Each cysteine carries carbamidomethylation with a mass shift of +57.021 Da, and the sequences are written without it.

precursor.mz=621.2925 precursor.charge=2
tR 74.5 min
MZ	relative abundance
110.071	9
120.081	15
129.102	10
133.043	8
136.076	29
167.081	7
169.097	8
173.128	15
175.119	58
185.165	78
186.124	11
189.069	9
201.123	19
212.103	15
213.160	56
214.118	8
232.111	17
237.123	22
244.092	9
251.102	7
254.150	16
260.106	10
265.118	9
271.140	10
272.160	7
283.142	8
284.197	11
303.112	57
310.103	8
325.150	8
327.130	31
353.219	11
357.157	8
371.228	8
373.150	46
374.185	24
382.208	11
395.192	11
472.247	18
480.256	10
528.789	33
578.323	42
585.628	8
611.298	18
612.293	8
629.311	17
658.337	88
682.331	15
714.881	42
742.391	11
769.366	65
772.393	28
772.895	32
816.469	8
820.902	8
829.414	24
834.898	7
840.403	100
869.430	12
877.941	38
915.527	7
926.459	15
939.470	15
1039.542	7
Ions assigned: y1 = 175.119, y4 = 480.256, y5 = 611.298, y6 = 682.331, y7 = 769.366, y8 = 840.403, y9 = 939.470, b2 = 189.069, b3 = 303.112, int. GNV = 271.140, F immonium = 120.081
Putative peptide: MGNVASAMASFR [99%]
Molecular formula: C51H84N16O16S2 | Precursor mass error: +1.0 ppm | Share of listed intensity explained: 27% | Bonds covered: 8 of 11 | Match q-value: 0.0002 | Source protein: Translocase of outer mitochondrial membrane complex, subunit TOM70/TOM72 (A0A0F7SFU9) | Position in protein: 490-501 | Species: Phaffia rhodozyma | Measured neutral mass: 1240.570 Da | Order not fixed by the main ion series: M1-G2, A9-F11

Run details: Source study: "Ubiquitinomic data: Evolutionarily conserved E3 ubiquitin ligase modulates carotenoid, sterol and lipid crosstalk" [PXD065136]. Taxon: Phaffia rhodozyma. Conditions of this sample: strain: CBS 6938; material: cells; time: 12 h culture; extract: K-ε-GG ubiquitin remnant peptide enrichment. Proteolysis: trypsin. Setup: Q Exactive HF-X, HCD.